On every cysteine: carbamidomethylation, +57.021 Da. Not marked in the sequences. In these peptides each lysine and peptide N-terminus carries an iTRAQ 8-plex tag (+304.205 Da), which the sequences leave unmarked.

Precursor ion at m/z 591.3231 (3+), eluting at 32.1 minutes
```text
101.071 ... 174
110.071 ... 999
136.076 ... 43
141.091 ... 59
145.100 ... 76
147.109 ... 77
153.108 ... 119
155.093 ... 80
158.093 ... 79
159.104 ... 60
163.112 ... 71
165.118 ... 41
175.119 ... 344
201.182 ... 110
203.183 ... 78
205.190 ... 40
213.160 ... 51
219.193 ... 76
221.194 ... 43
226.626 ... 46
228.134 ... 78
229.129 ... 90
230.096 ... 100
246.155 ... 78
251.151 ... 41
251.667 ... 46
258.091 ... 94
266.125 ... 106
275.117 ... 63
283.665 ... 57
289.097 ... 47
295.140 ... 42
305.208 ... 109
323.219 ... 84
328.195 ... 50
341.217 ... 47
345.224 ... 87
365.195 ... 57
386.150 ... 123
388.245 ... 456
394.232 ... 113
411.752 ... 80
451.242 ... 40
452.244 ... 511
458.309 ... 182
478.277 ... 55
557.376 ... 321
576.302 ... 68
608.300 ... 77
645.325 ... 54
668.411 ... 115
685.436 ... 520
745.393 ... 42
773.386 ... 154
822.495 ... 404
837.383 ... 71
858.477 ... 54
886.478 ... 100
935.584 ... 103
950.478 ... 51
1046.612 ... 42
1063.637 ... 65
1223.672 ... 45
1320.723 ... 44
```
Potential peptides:
- M[Oxidation]PCQLHQVIVAR	99%
Mods: oxidation on M1; Formula: C69[13C]7H130N23[15N]O20S2; Theoretical neutral mass: 1770.9540 Da; Explained intensity: 69%; Backbone bonds with an ion: 11 of 11; Neutral mass: 1770.947 Da
Assignments: 110.071 = H immonium; 685.436 = y6; 452.244 = b1; 822.495 = y7; 175.119 = y1; 557.376 = y5; 458.309 = y4; 101.071 = Q immonium; 386.150 = internal-PCQ; 668.411 = y6-NH3; 266.125 = internal-HQ; 935.584 = y8; 886.478 = b5-CH4SO; 230.096 = internal-PC-CO; 258.091 = internal-PC; 229.129 = y2-NH3; 345.224 = y3; 411.752 = y7^2; 158.093 = y1-NH3; 228.134 = internal-QV; 246.155 = y2; 608.300 = b7^2; 837.383 = b4; 1063.637 = y9; 365.195 = internal-HQV; 478.277 = internal-LHQV; 213.160 = internal-VI; 950.478 = b5; 328.195 = y3-NH3; 341.217 = internal-QVI; 289.097 = internal-CQ; 1223.672 = y10; 1320.723 = y11; 1046.612 = y9-NH3; 251.151 = internal-LH

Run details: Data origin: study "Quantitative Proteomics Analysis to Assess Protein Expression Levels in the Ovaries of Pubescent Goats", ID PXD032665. organism=Capra hircus. The sample: strain: Anhui white goat; material: ovary; itraq mix: prepubertal and pubertal ovaries. The proteins were cleaved with trypsin. Mass spectrometer: Q Exactive HF.